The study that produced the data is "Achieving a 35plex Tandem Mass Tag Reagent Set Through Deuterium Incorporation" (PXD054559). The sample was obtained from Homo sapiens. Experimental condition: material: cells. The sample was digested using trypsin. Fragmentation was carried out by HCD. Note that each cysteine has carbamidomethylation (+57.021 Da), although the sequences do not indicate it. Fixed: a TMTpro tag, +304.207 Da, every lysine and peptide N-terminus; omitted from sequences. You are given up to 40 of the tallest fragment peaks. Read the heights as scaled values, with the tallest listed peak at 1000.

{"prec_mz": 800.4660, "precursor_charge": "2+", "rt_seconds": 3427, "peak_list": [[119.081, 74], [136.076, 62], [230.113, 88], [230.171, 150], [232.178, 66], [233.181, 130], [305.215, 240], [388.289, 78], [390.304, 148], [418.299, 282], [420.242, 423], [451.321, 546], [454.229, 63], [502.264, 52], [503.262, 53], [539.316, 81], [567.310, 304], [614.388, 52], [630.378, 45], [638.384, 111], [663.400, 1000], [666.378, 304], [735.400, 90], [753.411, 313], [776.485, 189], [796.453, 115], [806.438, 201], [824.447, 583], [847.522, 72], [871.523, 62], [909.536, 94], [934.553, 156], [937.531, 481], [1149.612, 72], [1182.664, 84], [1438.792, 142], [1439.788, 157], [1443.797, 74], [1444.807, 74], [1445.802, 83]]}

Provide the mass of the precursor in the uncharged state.
Result 1598.917 Da; calc: (m/z − 1.00728) × 2.

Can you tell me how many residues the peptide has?
Residues: 9.

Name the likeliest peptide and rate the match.
DFVSALPDK
Posterior probability: 0.99
Alternatives: -

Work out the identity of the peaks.
451.321 -> y1; 663.400 -> y3; 776.485 -> y4; 847.522 -> y5; 934.553 -> y6; 420.242 -> b1; 567.310 -> b2; 666.378 -> b3; 753.411 -> b4; 824.447 -> b5; 937.531 -> b6; 1149.612 -> b8; 735.400 -> b4-H2O; 806.438 -> b5-H2O; 539.316 -> a2; 638.384 -> a3; 796.453 -> a5; 909.536 -> a6; 305.215 -> cleaved tag

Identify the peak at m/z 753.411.
The peak at m/z 753.411 belongs to b4, i.e. the first 4 residues (DFVS), charge 1+.

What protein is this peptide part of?
Multidrug resistance-associated protein 1 (ABCC1, P33527), residues 1410 to 1418.